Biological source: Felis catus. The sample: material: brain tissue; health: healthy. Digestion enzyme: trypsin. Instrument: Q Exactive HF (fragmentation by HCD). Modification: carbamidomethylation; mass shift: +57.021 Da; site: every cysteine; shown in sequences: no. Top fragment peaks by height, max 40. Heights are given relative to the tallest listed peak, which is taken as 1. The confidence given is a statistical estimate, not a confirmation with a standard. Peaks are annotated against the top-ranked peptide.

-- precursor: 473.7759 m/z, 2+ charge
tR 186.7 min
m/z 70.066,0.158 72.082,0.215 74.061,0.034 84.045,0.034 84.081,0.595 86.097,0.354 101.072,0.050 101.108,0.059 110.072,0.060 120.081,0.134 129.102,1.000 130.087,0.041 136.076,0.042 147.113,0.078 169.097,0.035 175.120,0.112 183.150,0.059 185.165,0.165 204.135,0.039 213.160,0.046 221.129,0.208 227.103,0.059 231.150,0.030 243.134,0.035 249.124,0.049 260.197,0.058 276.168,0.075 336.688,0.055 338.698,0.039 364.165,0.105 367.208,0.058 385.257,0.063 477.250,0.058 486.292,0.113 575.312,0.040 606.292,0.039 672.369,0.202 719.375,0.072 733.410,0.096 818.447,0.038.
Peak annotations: y1 = 147.113, y2 = 204.135, y3 = 364.165, y4 = 477.250, y5 = 606.292, y6 = 719.375, y7 = 818.447, y1-H2O = 129.102, y1-NH3 = 130.087, a1 = 101.108, immonium V = 72.082, immonium E-H2O = 84.045, immonium K-NH3 = 84.081, immonium L/I = 86.097
Proposed peptides:
1. KVLELCGK: secure
PTMs: only the fixed ones | Chemical formula: C41H75N11O12S | Bond coverage: 7 of 7 | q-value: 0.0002 | Protein: ES1 protein homolog, mitochondrial (A0ABI7YWJ1) | Residues: 226-233 | Organism: Felis catus | Measured neutral mass: 945.537 Da | Order taken from the database: none